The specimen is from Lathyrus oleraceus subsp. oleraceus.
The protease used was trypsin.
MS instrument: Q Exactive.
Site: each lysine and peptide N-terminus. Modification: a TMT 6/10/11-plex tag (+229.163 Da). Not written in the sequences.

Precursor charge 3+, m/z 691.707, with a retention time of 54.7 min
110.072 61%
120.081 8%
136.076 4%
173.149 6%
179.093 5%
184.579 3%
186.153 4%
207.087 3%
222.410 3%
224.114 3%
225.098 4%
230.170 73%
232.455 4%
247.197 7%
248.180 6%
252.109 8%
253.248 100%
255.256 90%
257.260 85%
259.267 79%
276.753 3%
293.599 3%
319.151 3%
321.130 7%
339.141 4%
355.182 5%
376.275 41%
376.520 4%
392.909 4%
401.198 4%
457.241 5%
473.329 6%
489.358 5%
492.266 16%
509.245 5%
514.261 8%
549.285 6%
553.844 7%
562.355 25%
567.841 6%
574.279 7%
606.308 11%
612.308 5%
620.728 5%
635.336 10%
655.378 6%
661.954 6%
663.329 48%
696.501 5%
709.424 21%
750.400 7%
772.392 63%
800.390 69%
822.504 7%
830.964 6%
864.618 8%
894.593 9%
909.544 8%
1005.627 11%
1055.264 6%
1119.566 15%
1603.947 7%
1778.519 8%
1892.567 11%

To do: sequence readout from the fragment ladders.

The precursor at m/z 691.707 with charge 3+ has a neutral mass of 2072.099 Da.

From the C-terminus, the y series, with water plus one proton (19.018) as its origin:
y1 376.275: +357.257 = K(+229.16)
y2 562.355: +186.080 = W
y3 709.424: +147.069 = F
y4 822.504: +113.080 = L/I
y5 909.544: +87.040 = S
Delta (MH+ - last y): 1163.56 = an unread stretch

From the N-terminus, the b series, with one proton (1.007) as its origin:
b2 492.266: +491.259 = possibly D + F, or M + M, after taking off the terminal +229.16 (order not shown)
b3 549.285: +57.019 = G
b4 606.308: +57.023 = G
b5 663.329: +57.021 = G
b6 800.390: +137.061 = H

The complement of y 909.544 lies 364.18 from b 800.390: an unread stretch

The steps fix {491.259}GGGH{364.18}SLFWK, where a mass stands for residues that they leave open. Leu and Ile weigh the same, so both are written L.

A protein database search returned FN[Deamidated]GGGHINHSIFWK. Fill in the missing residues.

491.259: [TMT6plex]-FN[Deamidated], 491.258 by calculation
364.18: INH, 364.186 by calculation
The peptide's calculated mass is 2072.100 Da.

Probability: 0.98
Fragment annotation: 376.28 = y1 +K | 562.36 = y2 +W | 709.42 = y3 +F | 822.50 = y4 +I | 909.54 = y5 +S | 492.27 = b2 +FN[Deamidated] | 549.29 = b3 +G | 606.31 = b4 +G | 663.33 = b5 +G | 800.39 = b6 +H | 457.24 = b7^2 +I | 514.26 = b8^2 +N | 574.28 = b9-17^2 | 635.34 = a5 | 772.39 = a6 | 252.11 = internal GGH | 321.13 = internal NHS-18 | 339.14 = internal NHS | 110.07 = imm H | 120.08 = imm F | 230.17 = tag ion